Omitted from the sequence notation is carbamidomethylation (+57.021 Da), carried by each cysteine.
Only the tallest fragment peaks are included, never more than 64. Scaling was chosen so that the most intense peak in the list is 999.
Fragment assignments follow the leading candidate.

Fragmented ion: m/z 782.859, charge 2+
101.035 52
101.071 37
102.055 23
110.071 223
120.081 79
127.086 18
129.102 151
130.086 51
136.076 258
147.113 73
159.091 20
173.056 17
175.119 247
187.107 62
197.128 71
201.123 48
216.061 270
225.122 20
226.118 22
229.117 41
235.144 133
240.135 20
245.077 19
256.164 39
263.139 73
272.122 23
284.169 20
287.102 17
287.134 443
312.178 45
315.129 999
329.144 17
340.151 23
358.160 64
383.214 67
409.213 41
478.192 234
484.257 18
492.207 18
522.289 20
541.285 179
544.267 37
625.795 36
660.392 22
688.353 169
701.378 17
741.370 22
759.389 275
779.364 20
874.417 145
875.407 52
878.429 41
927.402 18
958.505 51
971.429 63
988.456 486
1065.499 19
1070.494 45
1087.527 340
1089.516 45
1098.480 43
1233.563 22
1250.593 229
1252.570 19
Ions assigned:
| m/z | ion |
|---|---|
| 175.12 | y1 +R |
| 312.18 | y2 +H |
| 383.21 | y3 +A |
| 484.26 | y4 +T |
| 541.29 | y5 +G |
| 688.35 | y6 +F |
| 759.39 | y7 +A |
| 874.42 | y8 +D |
| 988.46 | y9 +N |
| 1087.53 | y10 +V |
| 544.27 | y10(2+) |
| 1250.59 | y11 +Y |
| 625.80 | y11(2+) |
| 101.04 | b1 +[+43.0058]-G |
| 216.06 | b2 +D |
| 315.13 | b3 +V |
| 478.19 | b4 +Y |
| 741.37 | y7-H2O |
| 971.43 | y9-NH3 |
| 1070.49 | y10-NH3 |
| 1233.56 | y11-NH3 |
| 287.13 | a3 |
| 235.14 | VY-CO internal |
| 263.14 | VY internal |
| 329.14 | VND internal |
| 492.21 | YVND internal |
| 110.07 | imm. H |
| 120.08 | imm. F |
| 136.08 | imm. Y |
Suggested sequence: [+43.0058]-GDVYVNDAFGTAHR
Posterior probability: 0.99
Modified residues: carbamylation on the N-terminus; Calculated mass: 1563.7066 Da; Intensity explained: 80%; Neutral mass: 1563.703 Da

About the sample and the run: The sample under study is from Homo sapiens. Recorded for this sample: run type: fraction series; strain: MHCC97H; material: cells; health: hepatocellular carcinoma; method: Q Exactive, data-dependent LC-MS/MS. The spectra were recorded with HCD fragmentation.